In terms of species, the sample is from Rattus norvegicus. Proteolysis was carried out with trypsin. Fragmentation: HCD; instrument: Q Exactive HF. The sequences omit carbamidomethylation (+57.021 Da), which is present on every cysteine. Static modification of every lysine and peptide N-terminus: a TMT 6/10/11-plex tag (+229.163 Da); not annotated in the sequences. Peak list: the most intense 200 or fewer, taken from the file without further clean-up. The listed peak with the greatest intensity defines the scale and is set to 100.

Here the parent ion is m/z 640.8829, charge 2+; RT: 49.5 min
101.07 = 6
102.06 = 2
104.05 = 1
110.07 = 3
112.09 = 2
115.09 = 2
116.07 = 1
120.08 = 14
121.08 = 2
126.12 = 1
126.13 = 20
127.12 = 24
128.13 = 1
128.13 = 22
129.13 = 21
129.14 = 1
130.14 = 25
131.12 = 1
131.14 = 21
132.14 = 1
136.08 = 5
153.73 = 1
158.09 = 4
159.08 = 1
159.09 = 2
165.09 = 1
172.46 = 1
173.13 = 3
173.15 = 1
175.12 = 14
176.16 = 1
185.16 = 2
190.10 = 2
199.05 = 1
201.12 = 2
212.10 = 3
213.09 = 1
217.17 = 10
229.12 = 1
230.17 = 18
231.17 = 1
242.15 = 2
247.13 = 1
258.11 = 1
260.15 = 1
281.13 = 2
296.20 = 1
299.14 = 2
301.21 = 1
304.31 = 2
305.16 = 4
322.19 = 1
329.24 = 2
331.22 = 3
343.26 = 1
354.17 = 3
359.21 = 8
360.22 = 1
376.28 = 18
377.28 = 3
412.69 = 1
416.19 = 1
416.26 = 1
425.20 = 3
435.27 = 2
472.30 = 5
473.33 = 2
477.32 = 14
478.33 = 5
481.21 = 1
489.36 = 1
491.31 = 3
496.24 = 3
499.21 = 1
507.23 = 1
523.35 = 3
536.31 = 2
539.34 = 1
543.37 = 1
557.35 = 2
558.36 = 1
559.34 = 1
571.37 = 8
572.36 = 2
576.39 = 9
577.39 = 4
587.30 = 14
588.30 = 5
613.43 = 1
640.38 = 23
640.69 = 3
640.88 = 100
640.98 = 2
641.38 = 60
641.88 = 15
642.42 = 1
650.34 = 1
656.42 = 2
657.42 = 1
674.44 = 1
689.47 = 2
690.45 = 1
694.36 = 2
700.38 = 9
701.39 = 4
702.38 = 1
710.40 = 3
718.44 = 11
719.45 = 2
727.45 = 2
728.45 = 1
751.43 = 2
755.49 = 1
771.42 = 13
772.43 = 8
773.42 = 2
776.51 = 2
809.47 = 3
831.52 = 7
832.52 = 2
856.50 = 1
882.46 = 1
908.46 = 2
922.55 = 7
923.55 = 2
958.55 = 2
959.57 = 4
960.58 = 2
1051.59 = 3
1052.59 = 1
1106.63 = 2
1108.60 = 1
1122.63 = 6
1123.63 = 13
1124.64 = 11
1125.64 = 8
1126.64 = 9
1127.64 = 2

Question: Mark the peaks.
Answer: 175.12 (y1+ +R), 322.19 (y2+ +F), 710.40 (y5+ +FLQ), 809.47 (y6+ +V), 922.55 (y7+ +L), 359.21 (b1+ +E), 472.30 (b2+ +L), 571.37 (b3+ +V), 718.44 (b4+ +F), 831.52 (b5+ +L), 959.57 (b6+ +Q), 158.09 (y1-NH3+), 305.16 (y2-NH3+), 331.22 (a1+), 543.37 (a3+), 640.88 (precursor++), 101.07 (imm Q), 102.06 (imm E), 112.09 (imm R-NH3), 120.08 (imm F), 230.17 (intact tag), 126.12 (tag reporter), 126.13 (tag reporter), 127.12 (tag reporter), 128.13 (tag reporter), 128.13 (tag reporter), 129.13 (tag reporter), 129.14 (tag reporter), 130.14 (tag reporter), 131.14 (tag reporter), 121.08 (imm F isotope), 132.14 (tag reporter isotope), 231.17 (intact tag isotope), 360.22 (b1+ isotope), 641.38 (precursor++ isotope), 641.88 (precursor++ 2nd isotope), 832.52 (b5+ isotope), 923.55 (y7+ isotope), 960.58 (b6+ isotope)

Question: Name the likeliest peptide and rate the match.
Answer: ELVFLQFR (confidence 0.99)